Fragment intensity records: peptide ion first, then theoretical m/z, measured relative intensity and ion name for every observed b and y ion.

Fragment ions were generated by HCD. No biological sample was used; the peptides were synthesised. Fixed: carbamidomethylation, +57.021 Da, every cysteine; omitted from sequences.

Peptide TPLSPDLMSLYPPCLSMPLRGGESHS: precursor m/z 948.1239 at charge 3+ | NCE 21
199.108: 6 "b2"
243.109: 4 "y2"
312.192: 12 "b3"
330.141: 5 "y3"
399.224: 43 "b4"
470.236: 5 "y9²⁺"
579.272: 2 "y11²⁺"
611.304: 5 "b6"
635.814: 2 "y12²⁺"
724.388: 7 "b7"
764.356: 2 "y14²⁺"
812.882: 100 "y15²⁺"
842.411: 1 "y8"
855.428: 8 "b8"
894.414: 29 "y16²⁺"
939.464: 22 "y9"
942.460: 63 "b9"
950.956: 7 "y17²⁺"
994.472: 21 "y18²⁺"
1055.544: 11 "b10"
1059.992: 10 "y19²⁺"
1070.505: 2 "y10"
1116.534: 5 "y20²⁺"
1157.537: 4 "y11"
1174.048: 2 "y21²⁺"
1218.608: 25 "b11"
1222.574: 52 "y22²⁺"
1257.115: 4 "b23²⁺"
1266.090: 13 "y23²⁺"
1270.621: 3 "y12"
1300.631: 3 "b24²⁺"
1322.632: 8 "y24²⁺"
1527.704: 3 "y14"
1624.757: 8 "y15"

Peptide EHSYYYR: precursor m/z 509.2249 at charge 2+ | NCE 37
175.119: 25 "y1"
267.109: 37 "b2"
338.182: 12 "y2"
354.141: 4 "b3"
444.704: 12 "y6²⁺"
501.246: 20 "y3"
517.204: 1 "b4"
664.309: 30 "y4"
680.267: 1 "b5"
751.341: 100 "y5"
888.400: 2 "y6"

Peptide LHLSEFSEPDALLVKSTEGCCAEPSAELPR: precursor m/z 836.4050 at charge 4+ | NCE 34
175.119: 3 "y1"
251.150: 16 "b2"
272.172: 9 "y2"
364.234: 10 "b3"
385.214: 17 "y7²⁺"
385.256: 7 "y3"
451.266: 2 "b4"
514.298: 6 "y4"
578.269: 1 "b10²⁺"
580.309: 5 "b5"
585.336: 8 "y5"
613.788: 5 "b11²⁺"
670.330: 4 "b12²⁺"
672.367: 17 "y6"
706.350: 1 "y19³⁺"
726.872: 2 "b13²⁺"
727.377: 9 "b6"
769.420: 100 "y7"
776.406: 1 "b14²⁺"
814.409: 4 "b7"
896.404: 1 "y16²⁺"
898.463: 13 "y8"
934.494: 1 "b17²⁺"
943.452: 17 "b8"
969.500: 8 "y9"
999.015: 1 "b18²⁺"
1002.480: 1 "y18²⁺"
1027.526: 1 "b19²⁺"
1040.505: 1 "b9"
1059.022: 1 "y19²⁺"
1094.541: 1 "y20²⁺"
1107.541: 1 "b20²⁺"
1129.531: 3 "y10"
1155.532: 3 "b10"
1226.569: 8 "b11"
1339.653: 7 "b12"
1346.583: 1 "y12"
1452.737: 3 "b13"
1475.625: 1 "y13"
1551.805: 3 "b14"

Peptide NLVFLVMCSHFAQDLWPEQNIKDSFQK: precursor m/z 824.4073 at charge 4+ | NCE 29
147.113: 10 "y1"
228.134: 91 "b2"
275.171: 4 "y2"
327.203: 85 "b3"
422.240: 2 "y3"
474.271: 11 "b4"
490.264: 4 "y8²⁺"
509.272: 11 "y4"
554.293: 8 "y9²⁺"
583.293: 3 "y14³⁺"
587.355: 7 "b5"
618.815: 3 "y10²⁺"
624.299: 7 "y5"
667.341: 100 "y11²⁺"
686.424: 3 "b6"
744.367: 2 "y18³⁺"
752.394: 16 "y6"
760.381: 23 "y12²⁺"
816.923: 8 "y13²⁺"
826.722: 6 "y20³⁺"
865.478: 6 "y7"
870.402: 13 "y21³⁺"
903.425: 19 "y22³⁺"
941.119: 14 "y23³⁺"
973.984: 7 "y16²⁺"
979.521: 8 "y8"
990.142: 26 "y24³⁺"
1023.165: 9 "y25³⁺"
1047.518: 4 "y17²⁺"
1064.527: 6 "b9"
1094.521: 5 "b18²⁺"
1107.579: 7 "y9"
1159.564: 5 "y19²⁺"
1236.622: 4 "y10"
1305.099: 5 "y21²⁺"
1333.675: 53 "y11"
1354.633: 3 "y22²⁺"

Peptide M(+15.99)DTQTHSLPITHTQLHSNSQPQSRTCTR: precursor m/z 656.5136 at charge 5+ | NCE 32
175.119: 4 "y1"
263.070: 19 "b2"
269.126: 1 "y4²⁺"
364.117: 5 "b3"
365.645: 5 "b6²⁺"
409.161: 18 "b7²⁺"
436.197: 2 "y3"
465.703: 5 "b8²⁺"
503.248: 19 "y8²⁺"
514.229: 5 "b9²⁺"
520.243: 9 "y13³⁺"
537.245: 6 "y4"
557.938: 2 "y14³⁺"
567.278: 5 "y9²⁺"
593.224: 3 "b5"
610.794: 14 "y10²⁺"
634.306: 29 "y16³⁺"
667.815: 17 "y11²⁺"
679.993: 39 "y17³⁺"
693.346: 4 "y5"
711.331: 53 "y12²⁺"
713.675: 52 "y18³⁺"
730.282: 3 "b6"
740.348: 3 "b13²⁺"
751.370: 19 "y19³⁺"
779.861: 42 "y13²⁺"
783.721: 100 "y20³⁺"
817.315: 8 "b7"
821.415: 10 "y21³⁺"
836.403: 23 "y14²⁺"
850.426: 14 "y22³⁺"
860.920: 3 "b15²⁺"
900.432: 16 "y15²⁺"
930.399: 10 "b8"
950.956: 19 "y16²⁺"
1019.485: 8 "y17²⁺"
1070.009: 5 "y18²⁺"
1175.078: 3 "y20²⁺"

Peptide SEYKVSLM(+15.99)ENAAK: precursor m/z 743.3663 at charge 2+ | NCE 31
147.113: 27 "y1"
217.082: 54 "b2"
218.150: 29 "y2"
380.145: 22 "b3"
403.230: 22 "y4"
508.240: 20 "b4"
607.309: 67 "b5"
635.329: 41 "y11²⁺"
792.392: 27 "y7"
879.424: 100 "y8"
978.492: 83 "y9"
1106.587: 23 "y10"

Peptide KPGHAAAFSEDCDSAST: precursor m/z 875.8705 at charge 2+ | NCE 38
120.066: 34 "y1"
207.098: 57 "y2"
226.155: 38 "b2"
283.176: 12 "b3"
390.711: 19 "b8²⁺"
420.235: 58 "b4"
491.272: 42 "b5"
498.749: 17 "b10²⁺"
556.262: 60 "b11²⁺"
562.310: 52 "b6"
633.347: 98 "b7"
636.277: 13 "b12²⁺"
693.791: 19 "b13²⁺"
780.415: 100 "b8"
867.447: 48 "b9"
996.490: 42 "b10"
1111.517: 70 "b11"
1271.547: 6 "b12"

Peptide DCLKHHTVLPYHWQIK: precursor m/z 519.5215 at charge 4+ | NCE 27
147.113: 10 "y1"
260.197: 4 "y2"
276.065: 11 "b2"
287.671: 1 "y4²⁺"
298.141: 3 "b7³⁺"
356.200: 8 "y5²⁺"
388.255: 2 "y3"
389.149: 2 "b3"
396.185: 7 "b6²⁺"
401.210: 1 "b10³⁺"
428.908: 1 "y10³⁺"
446.708: 6 "b7²⁺"
474.594: 21 "y11³⁺"
486.259: 23 "y7²⁺"
496.243: 3 "b8²⁺"
501.250: 6 "b12³⁺"
520.281: 100 "y12³⁺"
542.801: 10 "y8²⁺"
552.785: 12 "b9²⁺"
562.979: 8 "y13³⁺"
563.277: 2 "b13³⁺"
574.335: 23 "y4"
592.335: 4 "y9²⁺"
600.674: 20 "y14³⁺"
605.963: 10 "b14³⁺"
642.859: 11 "y10²⁺"
643.658: 5 "b15³⁺"
654.017: 2 "y15³⁺"
654.303: 4 "b5"
682.843: 14 "b11²⁺"
711.388: 11 "y11²⁺"
711.394: 11 "y5"
751.372: 3 "b12²⁺"
779.917: 2 "y12²⁺"
791.362: 1 "b6"
844.412: 1 "b13²⁺"
874.457: 2 "y6"
908.441: 2 "b14²⁺"
971.510: 7 "y7"
1084.594: 1 "y8"
1104.562: 1 "b9"

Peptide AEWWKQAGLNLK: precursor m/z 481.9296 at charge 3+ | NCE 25
147.113: 2 "y1"
201.087: 26 "b2"
244.166: 1 "y4²⁺"
260.197: 1 "y2"
272.676: 1 "y5²⁺"
308.195: 1 "y6²⁺"
351.174: 1 "b5²⁺"
372.224: 1 "y7²⁺"
374.240: 3 "y3"
387.166: 4 "b3"
415.203: 2 "b6²⁺"
436.272: 10 "y8²⁺"
450.722: 1 "b7²⁺"
487.324: 2 "y4"
529.311: 26 "y9²⁺"
544.345: 15 "y5"
573.246: 1 "b4"
615.382: 12 "y6"
622.351: 100 "y10²⁺"
686.872: 12 "y11²⁺"
701.341: 1 "b5"
743.441: 9 "y7"
829.399: 2 "b6"
871.536: 10 "y8"
900.436: 1 "b7"
957.458: 1 "b8"
1057.615: 2 "y9"

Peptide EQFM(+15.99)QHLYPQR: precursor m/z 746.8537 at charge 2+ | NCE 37
175.119: 38 "y1"
258.108: 26 "b2"
303.178: 7 "y2"
400.230: 100 "y3"
405.177: 4 "b3"
407.222: 11 "y6²⁺"
563.294: 67 "y4"
618.303: 3 "y9²⁺"
676.378: 59 "y5"
813.437: 49 "y6"
817.330: 3 "b6"
930.414: 2 "b7"
941.495: 25 "y7"

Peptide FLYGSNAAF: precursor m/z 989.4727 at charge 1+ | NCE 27
166.086: 3 "y1"
237.123: 5 "y2"
261.160: 40 "b2"
308.160: 4 "y3"
424.223: 16 "b3"
481.245: 14 "b4"
509.235: 6 "y5"
566.257: 10 "y6"
568.277: 12 "b5"
682.320: 20 "b6"
729.320: 50 "y7"
753.357: 100 "b7"
824.394: 36 "b8"
842.404: 5 "y8"

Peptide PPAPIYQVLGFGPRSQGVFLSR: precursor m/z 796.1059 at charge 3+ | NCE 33
175.119: 19 "y1"
195.113: 21 "b2"
266.150: 40 "b3"
363.203: 4 "b4"
476.287: 4 "b5"
602.333: 12 "y11²⁺"
639.350: 4 "b6"
675.867: 4 "y12²⁺"
704.378: 25 "y13²⁺"
760.920: 27 "y14²⁺"
767.409: 5 "b7"
806.452: 4 "y7"
810.454: 23 "y15²⁺"
866.477: 7 "b8"
874.484: 36 "y16²⁺"
893.484: 5 "y8"
933.007: 3 "b18²⁺"
956.015: 66 "y17²⁺"
1012.557: 18 "y18²⁺"
1061.084: 100 "y19²⁺"
1096.602: 40 "y20²⁺"
1145.129: 47 "y21²⁺"